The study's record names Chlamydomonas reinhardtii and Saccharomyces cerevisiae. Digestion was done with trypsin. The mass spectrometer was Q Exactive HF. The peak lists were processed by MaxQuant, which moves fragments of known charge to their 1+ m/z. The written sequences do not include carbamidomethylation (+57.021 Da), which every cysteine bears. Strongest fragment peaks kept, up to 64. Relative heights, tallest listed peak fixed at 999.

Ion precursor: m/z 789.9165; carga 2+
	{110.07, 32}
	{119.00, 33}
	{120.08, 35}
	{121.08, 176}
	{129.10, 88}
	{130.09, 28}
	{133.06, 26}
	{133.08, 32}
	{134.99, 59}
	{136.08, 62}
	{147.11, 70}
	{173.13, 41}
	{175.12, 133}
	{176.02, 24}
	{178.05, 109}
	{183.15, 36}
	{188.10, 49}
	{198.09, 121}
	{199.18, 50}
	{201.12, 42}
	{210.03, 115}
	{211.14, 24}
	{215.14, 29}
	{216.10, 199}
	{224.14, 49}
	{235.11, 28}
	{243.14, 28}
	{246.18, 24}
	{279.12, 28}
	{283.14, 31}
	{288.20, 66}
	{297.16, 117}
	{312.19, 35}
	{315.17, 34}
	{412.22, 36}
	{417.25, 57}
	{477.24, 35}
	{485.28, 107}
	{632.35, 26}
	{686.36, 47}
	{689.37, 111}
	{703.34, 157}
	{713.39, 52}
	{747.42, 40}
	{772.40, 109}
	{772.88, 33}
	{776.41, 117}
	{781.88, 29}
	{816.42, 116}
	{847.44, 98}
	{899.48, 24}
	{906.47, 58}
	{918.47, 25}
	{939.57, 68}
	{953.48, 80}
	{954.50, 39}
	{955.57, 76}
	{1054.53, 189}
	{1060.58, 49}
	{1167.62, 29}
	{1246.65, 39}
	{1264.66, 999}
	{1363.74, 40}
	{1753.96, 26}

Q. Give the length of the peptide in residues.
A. 14 residues.

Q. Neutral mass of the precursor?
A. Evaluating 2 × (m/z − 1.00728) gives 1577.818 Da.

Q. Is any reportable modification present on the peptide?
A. No, none to report.

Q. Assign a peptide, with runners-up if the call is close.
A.
  NTVPLTHLGNDEIR (0.99)

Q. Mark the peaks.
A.
- 175.12: y1
- 288.20: y2
- 417.25: y3
- 703.34: y6
- 816.42: y7
- 953.48: y8
- 477.24: y8²⁺
- 1054.53: y9
- 1167.62: y10
- 1264.66: y11
- 1363.74: y12
- 216.10: b2
- 315.17: b3
- 412.22: b4
- 1246.65: y11-H2O
- 198.09: b2-H2O
- 297.16: b3-H2O
- 188.10: a2
- 173.13: int(TV-CO)
- 183.15: int(PL-CO)
- 201.12: int(TV)
- 211.14: int(PL)
- 215.14: int(LT)
- 243.14: int(EI)
- 312.19: int(PLT)
- 110.07: imm H